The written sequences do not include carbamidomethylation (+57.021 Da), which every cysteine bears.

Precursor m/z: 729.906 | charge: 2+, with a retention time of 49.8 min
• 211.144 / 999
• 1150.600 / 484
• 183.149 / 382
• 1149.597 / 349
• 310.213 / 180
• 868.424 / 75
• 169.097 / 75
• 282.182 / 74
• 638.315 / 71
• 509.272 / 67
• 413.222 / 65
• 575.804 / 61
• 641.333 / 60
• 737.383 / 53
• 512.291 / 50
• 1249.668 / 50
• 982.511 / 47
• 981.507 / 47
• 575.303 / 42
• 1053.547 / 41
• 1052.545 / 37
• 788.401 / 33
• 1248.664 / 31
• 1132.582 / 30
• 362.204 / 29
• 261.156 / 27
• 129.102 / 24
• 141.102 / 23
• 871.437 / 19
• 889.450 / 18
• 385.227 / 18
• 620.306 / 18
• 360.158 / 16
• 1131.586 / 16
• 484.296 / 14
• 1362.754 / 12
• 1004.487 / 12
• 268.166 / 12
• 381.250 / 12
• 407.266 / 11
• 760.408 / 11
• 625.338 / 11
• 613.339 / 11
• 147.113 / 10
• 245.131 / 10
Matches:
1. PLVPAIMVEFTNK	99%
Modified residues: none; Chemical formula: C68H111N15O18S; Calculated mass: 1457.7952 Da; Backbone bonds with an ion: 11 of 12; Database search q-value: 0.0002; Residues whose order the peaks leave open: P1-L2
Ions assigned:
• 211.144 / 999 (b_2)
• 1150.600 / 484 (y_10 13C)
• 183.149 / 382 (a_2)
• 1149.597 / 349 (y_10)
• 310.213 / 180 (b_3)
• 868.424 / 75 (y_7)
• 169.097 / 75 (internal PA)
• 282.182 / 74 (internal PAI)
• 638.315 / 71 (y_5)
• 509.272 / 67 (y_4)
• 413.222 / 65 (internal PAIM)
• 575.804 / 61 (n/a)
• 641.333 / 60 (internal PAIMVE)
• 737.383 / 53 (y_6)
• 512.291 / 50 (internal PAIMV)
• 1249.668 / 50 (n/a)
• 982.511 / 47 (y_8 13C)
• 981.507 / 47 (y_8)
• 575.303 / 42 (y_10(2+))
• 1053.547 / 41 (y_9 13C)
• 1052.545 / 37 (y_9)
• 788.401 / 33 (n/a)
• 1248.664 / 31 (y_11)
• 1132.582 / 30 (n/a)
• 362.204 / 29 (y_3)
• 261.156 / 27 (y_2)
• 129.102 / 24 (y_1-H2O)
• 141.102 / 23 (internal PA-CO)
• 871.437 / 19 (n/a)
• 889.450 / 18 (n/a)
• 385.227 / 18 (n/a)
• 620.306 / 18 (y_5-H2O)
• 360.158 / 16 (internal MVE)
• 1131.586 / 16 (y_10-H2O)
• 484.296 / 14 (n/a)
• 1362.754 / 12 (n/a)
• 1004.487 / 12 (n/a)
• 268.166 / 12 (internal VPA)
• 381.250 / 12 (internal LVPA)
• 407.266 / 11 (b_4)
• 760.408 / 11 (n/a)
• 625.338 / 11 (n/a)
• 613.339 / 11 (n/a)
• 147.113 / 10 (y_1)
• 245.131 / 10 (internal IM)

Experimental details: Sample origin: Prevotella intermedia ATCC 25611 = DSM 20706. Recorded for this sample: strain: ATCC 25611. enzyme=trypsin. Note that the instrument was Orbitrap Fusion Lumos.